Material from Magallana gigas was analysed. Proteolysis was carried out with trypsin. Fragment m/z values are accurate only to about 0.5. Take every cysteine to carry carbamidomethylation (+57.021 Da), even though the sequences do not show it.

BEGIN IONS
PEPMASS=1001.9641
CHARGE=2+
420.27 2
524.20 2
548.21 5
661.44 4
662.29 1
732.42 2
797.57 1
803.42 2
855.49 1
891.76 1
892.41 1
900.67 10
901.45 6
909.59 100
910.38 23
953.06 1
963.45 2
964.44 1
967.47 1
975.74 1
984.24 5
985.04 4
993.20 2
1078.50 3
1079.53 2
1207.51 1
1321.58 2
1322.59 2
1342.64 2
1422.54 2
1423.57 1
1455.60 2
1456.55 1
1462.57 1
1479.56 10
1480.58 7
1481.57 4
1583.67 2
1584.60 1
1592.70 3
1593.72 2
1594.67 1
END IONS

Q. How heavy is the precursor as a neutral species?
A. Neutral mass = 2 × (m/z − 1.00728) = 2001.914 Da.

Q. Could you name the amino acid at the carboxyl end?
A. That is arginine (R).

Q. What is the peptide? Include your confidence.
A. GQPQIGTNEDCAALQTGSR, high

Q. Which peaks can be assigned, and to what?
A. b5 = 524.20; y5 = 548.21; y6 = 661.44; y6 isotope = 662.29; y7 = 732.42; y8 = 803.42; y17-H2O 2+ = 900.67; y17 2+ = 909.59; y9 = 963.45; y9 isotope = 964.44; y10 = 1078.50; y10 isotope = 1079.53; b14 = 1455.60; b14 isotope = 1456.55; y14 = 1479.56; y14 isotope = 1480.58; b15 = 1583.67; b15 isotope = 1584.60; y15 = 1592.70; y15 isotope = 1593.72